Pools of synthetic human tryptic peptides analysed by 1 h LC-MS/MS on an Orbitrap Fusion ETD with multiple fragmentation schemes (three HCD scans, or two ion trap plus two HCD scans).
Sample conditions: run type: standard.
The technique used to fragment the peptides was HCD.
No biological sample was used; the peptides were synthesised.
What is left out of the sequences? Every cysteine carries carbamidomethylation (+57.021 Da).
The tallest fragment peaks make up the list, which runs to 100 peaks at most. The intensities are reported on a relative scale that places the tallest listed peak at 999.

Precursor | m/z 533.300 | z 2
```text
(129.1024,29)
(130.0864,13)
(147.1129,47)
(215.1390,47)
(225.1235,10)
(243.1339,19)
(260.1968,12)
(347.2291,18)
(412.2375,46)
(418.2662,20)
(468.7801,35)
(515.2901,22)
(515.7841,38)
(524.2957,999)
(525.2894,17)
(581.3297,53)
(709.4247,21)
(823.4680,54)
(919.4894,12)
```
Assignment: ELNKYASLK, probability 0.99
Mods: none
Intensity explained: 95%
Cleavages seen: 8 of 8
Residues the ladder does not order: none
Annotated peaks: 129.10 -> y1-H2O; 130.09 -> y1-NH3; 147.11 -> y1; 215.14 -> a2; 225.12 -> b2-H2O; 243.13 -> b2; 260.20 -> y2; 347.23 -> y3; 412.24 -> y7^2; 418.27 -> y4; 468.78 -> y8^2; 524.30 -> precursor-H2O^2; 581.33 -> y5; 709.42 -> y6; 823.47 -> y7; 919.49 -> b8